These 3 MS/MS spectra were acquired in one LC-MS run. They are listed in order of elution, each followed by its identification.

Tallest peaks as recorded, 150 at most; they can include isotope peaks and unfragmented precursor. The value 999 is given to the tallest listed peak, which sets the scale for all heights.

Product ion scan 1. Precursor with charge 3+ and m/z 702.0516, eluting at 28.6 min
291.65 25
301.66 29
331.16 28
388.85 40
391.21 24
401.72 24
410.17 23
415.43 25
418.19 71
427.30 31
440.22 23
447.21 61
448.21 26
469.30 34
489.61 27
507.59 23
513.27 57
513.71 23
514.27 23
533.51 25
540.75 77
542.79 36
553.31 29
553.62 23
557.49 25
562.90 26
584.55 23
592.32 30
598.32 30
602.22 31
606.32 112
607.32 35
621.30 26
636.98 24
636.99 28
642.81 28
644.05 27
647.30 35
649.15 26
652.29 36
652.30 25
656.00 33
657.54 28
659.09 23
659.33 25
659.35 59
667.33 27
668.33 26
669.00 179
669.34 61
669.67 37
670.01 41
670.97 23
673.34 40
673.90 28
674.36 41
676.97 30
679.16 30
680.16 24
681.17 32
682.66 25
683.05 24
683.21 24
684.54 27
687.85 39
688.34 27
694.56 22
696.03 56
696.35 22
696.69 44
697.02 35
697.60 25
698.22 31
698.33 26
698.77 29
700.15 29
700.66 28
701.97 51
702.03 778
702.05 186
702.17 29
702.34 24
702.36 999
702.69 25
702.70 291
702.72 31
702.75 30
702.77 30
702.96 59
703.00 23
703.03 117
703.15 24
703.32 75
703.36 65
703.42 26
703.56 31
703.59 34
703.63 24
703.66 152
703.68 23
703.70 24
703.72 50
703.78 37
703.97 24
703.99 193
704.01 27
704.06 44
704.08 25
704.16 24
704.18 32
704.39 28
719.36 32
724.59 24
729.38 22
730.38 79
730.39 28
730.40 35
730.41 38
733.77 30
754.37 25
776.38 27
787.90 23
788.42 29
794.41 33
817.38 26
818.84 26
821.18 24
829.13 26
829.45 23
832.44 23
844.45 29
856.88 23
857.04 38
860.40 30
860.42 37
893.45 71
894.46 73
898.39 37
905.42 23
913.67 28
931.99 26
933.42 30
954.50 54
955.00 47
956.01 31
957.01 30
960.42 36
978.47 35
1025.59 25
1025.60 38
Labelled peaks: 331.16 is y3, 418.19 is y4, 659.35 is y6, 730.38 is y7, 893.45 is y8, 540.75 is y9^2, 954.50 is y17^2, 669.34 is y18^3, 440.22 is b4, 553.31 is b5, 1025.60 is b10, 513.27 is b10^2, 606.32 is b11^2, 696.03 is precursor-H2O^3
Sequences that fit: {"VPKDIKTSGVWYAQISPSK": "near certain, 99%"}
Cleavages seen: 10 of 18 | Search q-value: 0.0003

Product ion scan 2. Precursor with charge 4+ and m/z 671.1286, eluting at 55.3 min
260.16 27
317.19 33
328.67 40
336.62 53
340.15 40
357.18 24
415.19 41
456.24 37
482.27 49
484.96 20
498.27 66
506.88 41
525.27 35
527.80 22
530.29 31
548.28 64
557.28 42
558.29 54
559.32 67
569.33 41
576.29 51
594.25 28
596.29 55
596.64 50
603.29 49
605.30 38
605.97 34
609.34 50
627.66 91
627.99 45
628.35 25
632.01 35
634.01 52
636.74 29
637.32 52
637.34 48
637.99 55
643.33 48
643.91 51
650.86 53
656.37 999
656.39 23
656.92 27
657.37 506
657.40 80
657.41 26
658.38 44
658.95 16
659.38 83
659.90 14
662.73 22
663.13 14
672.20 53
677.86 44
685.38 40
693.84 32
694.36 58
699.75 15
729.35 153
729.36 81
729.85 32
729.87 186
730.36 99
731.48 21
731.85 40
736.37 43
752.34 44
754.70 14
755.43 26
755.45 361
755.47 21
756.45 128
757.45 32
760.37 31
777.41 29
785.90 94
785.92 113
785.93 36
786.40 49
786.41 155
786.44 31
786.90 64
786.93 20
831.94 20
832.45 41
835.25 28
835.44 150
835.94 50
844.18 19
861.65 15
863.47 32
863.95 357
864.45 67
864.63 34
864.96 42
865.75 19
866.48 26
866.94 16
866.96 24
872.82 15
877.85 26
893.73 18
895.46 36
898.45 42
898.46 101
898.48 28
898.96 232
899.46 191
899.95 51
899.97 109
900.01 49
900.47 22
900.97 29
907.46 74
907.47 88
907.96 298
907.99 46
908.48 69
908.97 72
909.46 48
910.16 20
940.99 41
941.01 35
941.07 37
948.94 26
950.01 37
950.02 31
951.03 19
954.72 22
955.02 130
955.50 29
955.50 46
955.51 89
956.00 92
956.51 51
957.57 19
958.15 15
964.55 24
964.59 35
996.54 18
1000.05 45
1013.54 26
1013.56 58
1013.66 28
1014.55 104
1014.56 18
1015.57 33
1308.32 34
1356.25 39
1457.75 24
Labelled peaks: 317.19 is y3, 559.32 is y5, 656.37 is y6, 755.45 is y7, 955.51 is y9, 415.19 is b4, 1457.75 is b13, 729.87 is b13^2, 786.41 is b14^2, 835.44 is b15^2, 863.95 is b16^2, 907.96 is b17^2, 955.02 is b18-H2O^2, 898.46 is b17-H2O^2 or a8
Sequences that fit: {"VSEVFHARLSM[Oxidation]LAIVGSIVPELLGK": "near certain, 99%"}
Cleavages seen: 10 of 24 | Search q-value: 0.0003

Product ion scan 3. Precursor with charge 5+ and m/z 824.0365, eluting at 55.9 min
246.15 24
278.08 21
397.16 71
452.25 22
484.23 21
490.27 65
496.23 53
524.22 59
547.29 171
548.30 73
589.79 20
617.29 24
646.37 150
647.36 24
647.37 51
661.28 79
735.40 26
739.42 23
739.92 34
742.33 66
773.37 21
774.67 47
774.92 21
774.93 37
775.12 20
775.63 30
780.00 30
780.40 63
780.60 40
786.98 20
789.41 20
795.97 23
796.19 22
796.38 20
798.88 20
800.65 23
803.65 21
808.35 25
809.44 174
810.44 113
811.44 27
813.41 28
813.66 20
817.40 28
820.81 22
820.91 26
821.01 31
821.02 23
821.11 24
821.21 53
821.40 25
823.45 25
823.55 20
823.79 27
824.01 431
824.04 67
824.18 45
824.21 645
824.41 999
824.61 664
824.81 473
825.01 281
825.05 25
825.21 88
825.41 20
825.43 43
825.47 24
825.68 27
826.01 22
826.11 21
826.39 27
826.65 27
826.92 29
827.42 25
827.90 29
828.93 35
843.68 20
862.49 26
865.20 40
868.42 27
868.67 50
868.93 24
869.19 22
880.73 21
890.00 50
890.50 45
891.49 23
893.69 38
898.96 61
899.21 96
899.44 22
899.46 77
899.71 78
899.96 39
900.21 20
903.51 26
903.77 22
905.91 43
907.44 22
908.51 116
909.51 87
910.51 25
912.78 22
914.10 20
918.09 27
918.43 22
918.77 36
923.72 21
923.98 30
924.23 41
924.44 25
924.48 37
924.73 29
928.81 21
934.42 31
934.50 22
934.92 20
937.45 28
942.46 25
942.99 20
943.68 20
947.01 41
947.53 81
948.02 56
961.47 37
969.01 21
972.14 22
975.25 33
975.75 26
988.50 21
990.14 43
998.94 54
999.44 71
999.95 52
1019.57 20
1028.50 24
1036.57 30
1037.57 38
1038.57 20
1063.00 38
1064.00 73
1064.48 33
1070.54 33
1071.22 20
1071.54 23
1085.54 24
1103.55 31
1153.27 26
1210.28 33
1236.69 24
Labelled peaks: 246.15 is y2, 490.27 is y4, 547.29 is y5, 646.37 is y6, 809.44 is y7, 908.51 is y8, 1036.57 is y9, 1236.69 is y11, 278.08 is b3, 524.22 is b5, 661.28 is b6, 808.35 is b7, 937.45 is b8, 999.44 is b18^2, 1063.00 is b19^2, 742.33 is b20^3, 1019.57 is y9-NH3, 548.30 is y5 13C, 647.36 is y6 13C, 810.44 is y7 13C, 909.51 is y8 13C
Sequences that fit: {"GYGFVHFESEESSRAAIEKVNGMLLKSLQVYVGPFVK": "near certain, 99%"}
Cleavages seen: 16 of 36 | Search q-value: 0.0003

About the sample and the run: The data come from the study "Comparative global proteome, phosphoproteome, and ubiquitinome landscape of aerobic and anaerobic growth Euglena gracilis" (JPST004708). Sample origin: Euglena gracilis. Conditions of this sample: strain: NIES-48; material: cells; treatment: aerobic; medium: nitrogen-free modified Cramer-Myers medium pH 3.5; extract: K-epsilon-GG ubiquitin remnant peptide enrichment; method: timsTOF HT, 60 min gradient, DDA. Protein digestion was performed with trypsin. Fragment m/z values are accurate only to about 0.5.